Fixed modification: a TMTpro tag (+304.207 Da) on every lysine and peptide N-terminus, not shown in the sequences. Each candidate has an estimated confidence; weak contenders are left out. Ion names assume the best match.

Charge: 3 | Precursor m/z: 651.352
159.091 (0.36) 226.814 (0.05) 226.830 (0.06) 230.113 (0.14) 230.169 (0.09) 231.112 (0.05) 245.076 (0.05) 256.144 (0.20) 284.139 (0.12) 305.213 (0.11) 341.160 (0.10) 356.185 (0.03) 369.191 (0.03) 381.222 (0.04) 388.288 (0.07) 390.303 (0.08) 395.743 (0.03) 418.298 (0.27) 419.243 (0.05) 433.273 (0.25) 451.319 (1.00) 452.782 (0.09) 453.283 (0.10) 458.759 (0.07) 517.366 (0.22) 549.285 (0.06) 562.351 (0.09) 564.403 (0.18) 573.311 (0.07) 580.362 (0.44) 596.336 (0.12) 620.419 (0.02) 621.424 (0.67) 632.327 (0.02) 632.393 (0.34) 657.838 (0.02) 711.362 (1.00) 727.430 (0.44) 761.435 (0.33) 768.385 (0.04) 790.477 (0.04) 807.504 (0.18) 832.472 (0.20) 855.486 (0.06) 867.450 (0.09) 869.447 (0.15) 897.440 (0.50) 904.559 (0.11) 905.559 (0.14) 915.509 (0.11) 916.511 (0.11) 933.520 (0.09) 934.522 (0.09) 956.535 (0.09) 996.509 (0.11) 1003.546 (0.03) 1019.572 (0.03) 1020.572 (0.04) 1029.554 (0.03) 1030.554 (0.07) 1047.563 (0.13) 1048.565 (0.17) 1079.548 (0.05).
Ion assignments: {"451.319": "y1 +K", "580.362": "y2 +E", "727.430": "y3 +F", "855.486": "y4 +Q", "956.535": "y5 +T", "433.273": "b1 +Q", "596.336": "b2 +Y", "711.362": "b3 +D", "897.440": "b4 +W", "996.509": "b5 +V", "562.351": "y2-H2O", "419.243": "y4-H2O²⁺", "1079.548": "b6-H2O", "869.447": "a4", "230.113": "internal-TQ", "159.091": "imm(W)", "305.213": "cleaved tag"}
Proposed peptide: QYDWVTQFEK, high
Mods: only the fixed ones
Theoretical neutral mass: 1951.0337 Da
Explained intensity: 49%
Bond coverage: 9 of 9
Neutral mass: 1951.034 Da
Stretches of unproven order: none
Likely also present: IVDEATNPWGIK [z=3] - b2 517.366, y2 564.403, y3 621.424, b3 632.393, b4 761.435, y4 807.504, b5 832.472, y5 904.559, b6 933.520, b7 1047.563

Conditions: Protease for the digest: trypsin. Spectra were acquired on Orbitrap Fusion Lumos.